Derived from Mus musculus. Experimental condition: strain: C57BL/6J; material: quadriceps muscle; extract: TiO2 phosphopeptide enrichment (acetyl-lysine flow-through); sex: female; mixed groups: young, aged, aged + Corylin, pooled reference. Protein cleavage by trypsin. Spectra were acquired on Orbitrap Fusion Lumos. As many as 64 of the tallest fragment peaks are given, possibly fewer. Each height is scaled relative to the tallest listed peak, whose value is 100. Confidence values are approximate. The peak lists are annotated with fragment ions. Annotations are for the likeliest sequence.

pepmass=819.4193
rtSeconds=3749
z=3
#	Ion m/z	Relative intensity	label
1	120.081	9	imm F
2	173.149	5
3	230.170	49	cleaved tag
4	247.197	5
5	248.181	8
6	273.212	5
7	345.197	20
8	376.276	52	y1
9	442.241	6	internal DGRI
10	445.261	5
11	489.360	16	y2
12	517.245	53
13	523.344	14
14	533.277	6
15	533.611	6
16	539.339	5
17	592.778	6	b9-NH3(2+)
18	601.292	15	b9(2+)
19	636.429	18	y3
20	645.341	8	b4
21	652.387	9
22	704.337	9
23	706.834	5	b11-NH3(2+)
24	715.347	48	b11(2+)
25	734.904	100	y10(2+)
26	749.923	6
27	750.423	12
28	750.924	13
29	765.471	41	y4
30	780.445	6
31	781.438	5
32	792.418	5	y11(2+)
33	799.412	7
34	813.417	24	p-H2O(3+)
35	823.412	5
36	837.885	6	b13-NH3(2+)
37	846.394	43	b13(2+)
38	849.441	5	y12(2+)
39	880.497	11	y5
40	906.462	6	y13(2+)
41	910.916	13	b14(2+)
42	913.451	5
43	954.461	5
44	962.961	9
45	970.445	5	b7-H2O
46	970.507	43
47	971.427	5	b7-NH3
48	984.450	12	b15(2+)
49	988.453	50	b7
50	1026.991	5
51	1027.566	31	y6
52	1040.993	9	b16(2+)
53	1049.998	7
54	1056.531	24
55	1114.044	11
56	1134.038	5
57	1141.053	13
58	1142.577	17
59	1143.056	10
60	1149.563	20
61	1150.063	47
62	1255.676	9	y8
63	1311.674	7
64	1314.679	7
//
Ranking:
#1 DGDK[+229.1629]NNDGRIDFDEFLK[+229.1629], probability 99%
Modified residues: a TMT 6/10/11-plex tag on K4 and a TMT 6/10/11-plex tag on K17 | Chemical formula: C101[13C]8H168N26[15N]2O36 | Theoretical neutral mass: 2455.2385 Da | Intensity explained: 58% | Bond coverage: 11 of 16 | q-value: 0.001 | Protein match: Troponin C, skeletal muscle (Tnnc2, P20801) | Position in protein: 138-154 | Species: Mus musculus | Order not shown by the fragments: D1-K4, G8-R9, I10-D11